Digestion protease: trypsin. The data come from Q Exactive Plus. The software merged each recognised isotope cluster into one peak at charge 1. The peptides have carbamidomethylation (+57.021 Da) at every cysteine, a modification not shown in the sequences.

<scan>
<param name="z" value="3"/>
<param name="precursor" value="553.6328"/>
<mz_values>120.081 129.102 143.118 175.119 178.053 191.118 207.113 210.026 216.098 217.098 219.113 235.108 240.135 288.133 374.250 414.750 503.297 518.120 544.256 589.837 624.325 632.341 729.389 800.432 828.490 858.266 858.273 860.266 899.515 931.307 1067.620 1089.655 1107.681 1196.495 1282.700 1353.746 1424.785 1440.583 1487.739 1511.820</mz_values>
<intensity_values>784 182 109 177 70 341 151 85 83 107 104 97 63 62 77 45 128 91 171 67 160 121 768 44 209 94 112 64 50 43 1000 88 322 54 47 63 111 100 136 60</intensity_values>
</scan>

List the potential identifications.
FSAASQPAAPVTKEVR (0.99)

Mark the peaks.
120.081	immonium F
175.119	y1+
207.113	a2+
216.098	int SQ
217.098	b2-H2O+
235.108	b2+
240.135	int PAA
288.133	b3-H2O+
414.750	y7++
589.837	y11-NH3++
828.490	y7+
1067.620	y10+
1282.700	y12+
1353.746	y13+
1424.785	y14+
1511.820	y15+

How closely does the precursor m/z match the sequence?
The deviation from the calculated m/z of 553.6335 is -1.3 ppm.

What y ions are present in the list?
y1, y7, y10, y12, y13, y14 and y15.